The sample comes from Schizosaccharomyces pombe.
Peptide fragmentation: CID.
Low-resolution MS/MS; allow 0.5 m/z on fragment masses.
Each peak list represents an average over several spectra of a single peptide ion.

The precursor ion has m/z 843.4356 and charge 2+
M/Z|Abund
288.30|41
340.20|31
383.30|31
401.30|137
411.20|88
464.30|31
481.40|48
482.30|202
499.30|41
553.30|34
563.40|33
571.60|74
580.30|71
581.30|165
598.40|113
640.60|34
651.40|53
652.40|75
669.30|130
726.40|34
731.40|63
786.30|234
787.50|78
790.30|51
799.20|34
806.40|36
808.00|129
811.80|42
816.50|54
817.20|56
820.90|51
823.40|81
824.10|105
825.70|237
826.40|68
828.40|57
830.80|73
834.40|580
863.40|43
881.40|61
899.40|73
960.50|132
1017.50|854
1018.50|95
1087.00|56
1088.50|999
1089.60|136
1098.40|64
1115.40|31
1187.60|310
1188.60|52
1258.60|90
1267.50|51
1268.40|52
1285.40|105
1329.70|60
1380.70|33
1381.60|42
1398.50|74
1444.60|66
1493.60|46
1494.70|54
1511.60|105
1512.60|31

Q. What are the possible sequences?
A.
#1 QLDAAVAGDNC[Carbamidomethyl]GLLLR	very high

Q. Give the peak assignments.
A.
* 288.30 = y2
* 401.30 = y3
* 731.40 = y6
* 960.50 = y8
* 1017.50 = y9
* 1088.50 = y10
* 1187.60 = y11
* 1258.60 = y12
* 1329.70 = y13
* 1444.60 = y14
* 499.30 = b5
* 598.40 = b6
* 669.30 = b7
* 726.40 = b8
* 1115.40 = b11
* 1398.50 = b14
* 1511.60 = b15
* 383.30 = y3-H2O
* 553.30 = y5-H2O
* 828.40 = y7-NH3
* 340.20 = b3-NH3
* 411.20 = b4-NH3
* 482.30 = b5-NH3
* 580.30 = b6-H2O
* 581.30 = b6-NH3
* 651.40 = b7-H2O
* 652.40 = b7-NH3
* 823.40 = b9-H2O
* 1098.40 = b11-NH3
* 1267.50 = b13-H2O
* 1380.70 = b14-H2O
* 1381.60 = b14-NH3
* 1494.70 = b15-NH3
* 834.40 = precursor-H2O^2
* 1018.50 = y9 isotope
* 1089.60 = y10 isotope
* 1188.60 = y11 isotope
* 1512.60 = b15 isotope

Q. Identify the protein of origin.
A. Elongation factor Tu, mitochondrial (tuf1, Q9Y700), residues 307 to 322.

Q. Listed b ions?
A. b5, b6, b7, b8, b11, b14 and b15.

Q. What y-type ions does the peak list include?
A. y2, y3, y6, y8, y9, y10, y11, y12, y13 and y14.

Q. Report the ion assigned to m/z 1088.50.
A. The m/z 1088.50 peak is y10, meaning the last 10 residues (AGDNCGLLLR), charge 1+.